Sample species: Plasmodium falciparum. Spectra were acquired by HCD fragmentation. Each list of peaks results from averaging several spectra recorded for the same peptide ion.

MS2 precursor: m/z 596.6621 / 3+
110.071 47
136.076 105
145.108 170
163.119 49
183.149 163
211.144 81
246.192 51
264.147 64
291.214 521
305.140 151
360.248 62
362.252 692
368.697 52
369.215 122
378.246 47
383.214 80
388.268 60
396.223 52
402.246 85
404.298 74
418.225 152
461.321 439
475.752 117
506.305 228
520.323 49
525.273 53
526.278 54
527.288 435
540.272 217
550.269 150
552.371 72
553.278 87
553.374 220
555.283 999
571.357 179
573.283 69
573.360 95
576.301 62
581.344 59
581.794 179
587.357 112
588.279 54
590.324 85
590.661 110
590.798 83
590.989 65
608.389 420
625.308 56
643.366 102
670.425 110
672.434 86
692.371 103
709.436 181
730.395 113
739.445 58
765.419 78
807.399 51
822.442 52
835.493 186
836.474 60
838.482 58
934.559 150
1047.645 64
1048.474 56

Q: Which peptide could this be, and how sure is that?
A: (itraq4)-C(cam)LHPLANETFVAK(itraq4) (99%)

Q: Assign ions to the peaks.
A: Imm-H = 110.071, intact tag = 145.108, int(PL-CO) = 183.149, int(PL) = 211.144, y1 = 291.214, b1 = 305.140, y2 = 362.252, b5^2 = 383.214, int(PLAN) = 396.223, b2 = 418.225, y3 = 461.321, b7^2 = 475.752, int(PLANE) = 525.273, a3 = 527.288, b8^2 = 540.272, b3 = 555.283, b9-H2O^2 = 581.794, p-H2O^3 = 590.661, b9^2 = 590.798, p-NH3^3 = 590.989, y4 = 608.389, y5 = 709.436, b5 = 765.419, y6 = 838.482

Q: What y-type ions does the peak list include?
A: y1, y2, y3, y4, y5 and y6.

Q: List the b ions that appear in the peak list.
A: b1, b2, b3, b5, b7, b8 and b9.

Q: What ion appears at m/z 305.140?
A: That peak, m/z 305.140, is b1: the first residue (C), charge 1+.